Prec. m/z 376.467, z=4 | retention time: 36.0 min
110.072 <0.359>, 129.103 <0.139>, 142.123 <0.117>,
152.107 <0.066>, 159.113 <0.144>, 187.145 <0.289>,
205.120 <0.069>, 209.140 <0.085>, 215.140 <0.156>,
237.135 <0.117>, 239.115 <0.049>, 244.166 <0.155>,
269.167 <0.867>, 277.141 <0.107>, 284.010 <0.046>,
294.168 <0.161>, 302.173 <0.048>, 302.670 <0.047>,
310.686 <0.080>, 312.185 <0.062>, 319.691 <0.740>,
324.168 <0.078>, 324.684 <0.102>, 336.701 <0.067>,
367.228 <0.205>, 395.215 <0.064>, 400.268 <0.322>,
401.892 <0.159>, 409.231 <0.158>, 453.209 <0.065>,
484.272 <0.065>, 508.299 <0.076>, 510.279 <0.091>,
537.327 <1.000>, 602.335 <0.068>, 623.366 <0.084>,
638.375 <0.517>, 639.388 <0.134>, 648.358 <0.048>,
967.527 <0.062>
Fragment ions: [(110.07, "imm. H"), (129.10, "y1-18"), (187.15, "internal-LT-28"), (209.14, "internal-VH-28"), (215.14, "internal-LT"), (237.14, "internal-VH"), (239.12, "internal-TH"), (244.17, "y2"), (269.17, "y4^2"), (294.17, "internal-HR"), (310.69, "y5-18^2"), (319.69, "y5^2"), (324.17, "internal-SVH"), (367.23, "y6-18^2"), (395.22, "internal-THR"), (400.27, "y3"), (401.89, "y10^3"), (453.21, "internal-HVTD"), (484.27, "y8^2"), (508.30, "internal-LTHR"), (537.33, "y4"), (602.34, "y10^2"), (638.38, "y5"), (967.53, "y8")]
Call: LSVHVTDLTHRPK (0.99)
Mods: none | Calculated monoisotopic mass: 1501.8365 Da | Intensity explained: 81% | Source protein: Myeloid cell surface antigen CD33 (CD33, P20138) | Residues: 134-146 | Species: Homo sapiens | Observed mass: 1501.839 Da | Residues whose order the peaks leave open: L1-V3, H4-V5, T6-L8, P12-K13

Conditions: Sample: Homo sapiens. Acquired with HCD fragmentation.